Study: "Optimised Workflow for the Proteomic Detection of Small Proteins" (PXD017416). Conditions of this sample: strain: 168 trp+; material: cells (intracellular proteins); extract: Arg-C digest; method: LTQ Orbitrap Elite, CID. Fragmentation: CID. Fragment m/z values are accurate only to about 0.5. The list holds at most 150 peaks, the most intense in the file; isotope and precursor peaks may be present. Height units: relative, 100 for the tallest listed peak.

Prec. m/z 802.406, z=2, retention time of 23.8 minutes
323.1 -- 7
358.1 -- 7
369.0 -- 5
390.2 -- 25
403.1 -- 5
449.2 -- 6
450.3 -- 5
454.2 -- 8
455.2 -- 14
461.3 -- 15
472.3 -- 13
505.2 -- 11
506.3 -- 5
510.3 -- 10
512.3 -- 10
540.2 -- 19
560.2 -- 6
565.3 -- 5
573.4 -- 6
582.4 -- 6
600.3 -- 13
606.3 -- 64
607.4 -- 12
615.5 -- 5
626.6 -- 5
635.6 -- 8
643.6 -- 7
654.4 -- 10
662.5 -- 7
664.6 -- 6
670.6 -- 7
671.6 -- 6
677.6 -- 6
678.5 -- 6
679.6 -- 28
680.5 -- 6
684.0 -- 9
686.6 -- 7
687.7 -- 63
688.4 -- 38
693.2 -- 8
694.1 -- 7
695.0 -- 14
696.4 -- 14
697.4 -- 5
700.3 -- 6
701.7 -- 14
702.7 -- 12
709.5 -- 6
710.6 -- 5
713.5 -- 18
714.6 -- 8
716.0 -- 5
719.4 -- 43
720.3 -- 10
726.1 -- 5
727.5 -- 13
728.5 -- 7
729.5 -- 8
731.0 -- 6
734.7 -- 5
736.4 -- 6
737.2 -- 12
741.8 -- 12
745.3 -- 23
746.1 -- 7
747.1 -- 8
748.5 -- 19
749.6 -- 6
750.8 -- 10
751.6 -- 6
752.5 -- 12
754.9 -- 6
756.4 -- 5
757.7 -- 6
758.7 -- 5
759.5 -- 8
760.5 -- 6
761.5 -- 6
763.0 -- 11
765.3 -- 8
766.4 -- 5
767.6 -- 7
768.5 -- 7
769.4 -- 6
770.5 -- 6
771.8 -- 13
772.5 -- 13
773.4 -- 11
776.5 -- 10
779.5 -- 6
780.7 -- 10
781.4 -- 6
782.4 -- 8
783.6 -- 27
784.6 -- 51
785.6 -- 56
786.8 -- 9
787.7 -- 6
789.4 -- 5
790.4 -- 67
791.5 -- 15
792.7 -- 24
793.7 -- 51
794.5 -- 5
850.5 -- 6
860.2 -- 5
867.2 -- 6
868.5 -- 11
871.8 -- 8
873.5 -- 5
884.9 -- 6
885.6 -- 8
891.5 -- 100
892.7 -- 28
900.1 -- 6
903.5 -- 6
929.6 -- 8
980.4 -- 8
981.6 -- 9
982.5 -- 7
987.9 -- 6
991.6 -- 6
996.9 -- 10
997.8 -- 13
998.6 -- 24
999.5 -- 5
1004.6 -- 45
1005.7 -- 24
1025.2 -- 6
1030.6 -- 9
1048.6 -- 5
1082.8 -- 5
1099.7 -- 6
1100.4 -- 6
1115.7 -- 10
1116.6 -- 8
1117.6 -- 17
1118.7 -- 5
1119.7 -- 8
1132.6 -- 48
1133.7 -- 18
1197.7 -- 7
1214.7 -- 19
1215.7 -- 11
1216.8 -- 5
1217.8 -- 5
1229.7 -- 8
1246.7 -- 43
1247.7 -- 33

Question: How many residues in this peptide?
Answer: A total of 15 residues.

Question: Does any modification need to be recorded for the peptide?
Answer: The answer is no.

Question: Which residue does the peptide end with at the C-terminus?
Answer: R = arginine.

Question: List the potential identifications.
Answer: {"NDKNQLTAITDASGR": "99%"}

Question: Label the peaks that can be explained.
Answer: y4 at 390.2 | y5 at 505.2 | y6 at 606.3 | y7 at 719.4 | y8 at 790.4 | y9 at 891.5 | y10 at 1004.6 | y11 at 1132.6 | y12 at 1246.7 | y13²⁺ at 687.7 | b3 at 358.1 | b4 at 472.3 | b5 at 600.3 | b6 at 713.5 | b8 at 885.6 | b9 at 998.6 | b10 at 1099.7 | b11 at 1214.7 | y8-H2O at 772.5 | y9-H2O at 873.5 | b4-H2O at 454.2 | b4-NH3 at 455.2 | b5-H2O at 582.4 | b6-NH3 at 696.4 | prec-H2O²⁺ at 793.7 | y6 M+1 at 607.4 | b6-NH3 M+1 at 697.4 | b6 M+1 at 714.6 | y7 M+1 at 720.3 | y8 M+1 at 791.5 | b9 M+1 at 999.5 | y10 M+1 at 1005.7 | y11 M+1 at 1133.7 | b11 M+1 at 1215.7 | y12 M+1 at 1247.7

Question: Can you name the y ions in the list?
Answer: y4, y5, y6, y7, y8, y9, y10, y11, y12 and y13.

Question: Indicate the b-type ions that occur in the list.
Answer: b3, b4, b5, b6, b8, b9, b10 and b11.

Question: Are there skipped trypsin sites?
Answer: 1 in total, after K3.